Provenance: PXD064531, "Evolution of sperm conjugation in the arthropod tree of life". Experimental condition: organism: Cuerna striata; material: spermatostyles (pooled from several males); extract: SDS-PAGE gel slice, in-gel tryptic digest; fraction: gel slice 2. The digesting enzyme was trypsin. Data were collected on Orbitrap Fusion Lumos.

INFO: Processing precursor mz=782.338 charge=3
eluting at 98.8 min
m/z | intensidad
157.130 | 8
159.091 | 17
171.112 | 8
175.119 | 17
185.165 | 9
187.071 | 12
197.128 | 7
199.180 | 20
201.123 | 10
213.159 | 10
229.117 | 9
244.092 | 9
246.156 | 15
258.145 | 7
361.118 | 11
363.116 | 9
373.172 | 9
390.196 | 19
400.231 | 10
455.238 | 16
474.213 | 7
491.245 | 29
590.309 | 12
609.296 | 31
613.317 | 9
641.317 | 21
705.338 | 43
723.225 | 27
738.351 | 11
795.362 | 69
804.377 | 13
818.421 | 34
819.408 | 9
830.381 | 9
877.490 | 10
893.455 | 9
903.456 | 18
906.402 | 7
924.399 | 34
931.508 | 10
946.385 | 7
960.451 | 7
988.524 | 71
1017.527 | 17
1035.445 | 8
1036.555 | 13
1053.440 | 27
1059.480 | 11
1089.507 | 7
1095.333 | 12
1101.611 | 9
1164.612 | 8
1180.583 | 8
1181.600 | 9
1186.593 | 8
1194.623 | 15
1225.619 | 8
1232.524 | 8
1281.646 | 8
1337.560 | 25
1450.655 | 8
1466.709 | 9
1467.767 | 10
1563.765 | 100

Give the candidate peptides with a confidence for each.
C(+57.02)AMC(+57.02)EAMDGSMIGIIDVTNEK 0.99

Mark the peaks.
* 258.15 = y2-H2O
* 361.12 = internal-C(+57.02)EA
* 363.12 = b3
* 373.17 = y3-NH3
* 390.20 = y3
* 474.21 = y4-NH3
* 491.25 = y4
* 590.31 = y5
* 705.34 = y6
* 723.23 = b6
* 818.42 = y7
* 931.51 = y8
* 988.52 = y9
* 1095.33 = b10-H2O
* 1101.61 = y10